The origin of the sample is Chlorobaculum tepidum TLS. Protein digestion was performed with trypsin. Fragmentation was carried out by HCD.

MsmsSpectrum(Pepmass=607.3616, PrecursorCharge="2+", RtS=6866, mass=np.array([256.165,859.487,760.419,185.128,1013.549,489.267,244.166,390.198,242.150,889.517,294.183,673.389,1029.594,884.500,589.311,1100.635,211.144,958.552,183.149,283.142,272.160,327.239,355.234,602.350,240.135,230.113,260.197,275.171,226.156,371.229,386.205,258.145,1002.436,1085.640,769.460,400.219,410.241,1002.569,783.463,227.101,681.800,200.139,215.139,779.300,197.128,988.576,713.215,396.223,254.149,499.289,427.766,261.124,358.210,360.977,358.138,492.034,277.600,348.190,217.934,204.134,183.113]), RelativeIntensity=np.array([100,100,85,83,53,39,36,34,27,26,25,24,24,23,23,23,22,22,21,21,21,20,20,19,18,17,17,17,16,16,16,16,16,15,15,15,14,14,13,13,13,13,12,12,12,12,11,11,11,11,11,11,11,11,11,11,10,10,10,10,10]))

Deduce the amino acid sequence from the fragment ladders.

The neutral mass of the precursor (m/z 607.3616, 2+) is 1212.709 Da.

The y ladder begins at 19.018 (water plus a proton) and is read from the C-terminus:
y? 390.198: +371.180 = an unread stretch
y? 489.267: +99.069 = V
y? 602.350: +113.083 = L/I
y? 673.389: +71.039 = A
y? 760.419: +87.030 = S
y? 859.487: +99.068 = V
y? 958.552: +99.065 = V
y? 1029.594: +71.042 = A
y? 1100.635: +71.041 = A
Final y -> MH+: 113.08 = L/I

b series read N-terminus first; origin at a proton (1.007):
b2 185.128: +184.121 = possibly A + L/I (order not shown)
b3 256.165: +71.037 = A
b4 355.234: +99.069 = V

That gives LAAVVSALV[gap 371.180]; these steps do not settle the rest. Read L as L or I.

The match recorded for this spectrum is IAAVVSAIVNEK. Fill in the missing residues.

371.180 Da is NEK, whose residues add up to 371.180.
Calculated mass 1212.708 Da; observed 1212.709 Da.

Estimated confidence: 0.99
Ion assignments: 256.17 -> b3, 859.49 -> y8, 760.42 -> y7, 185.13 -> b2, 489.27 -> y4, 390.20 -> y3, 242.15 -> int. AAV, 673.39 -> y6, 1029.59 -> y10, 1100.64 -> y11, 958.55 -> y9, 272.16 -> int. SAI, 327.24 -> a4, 355.23 -> b4, 602.35 -> y5, 371.23 -> int. VSAI, 258.15 -> y2-H2O, 254.15 -> int. SAI-H2O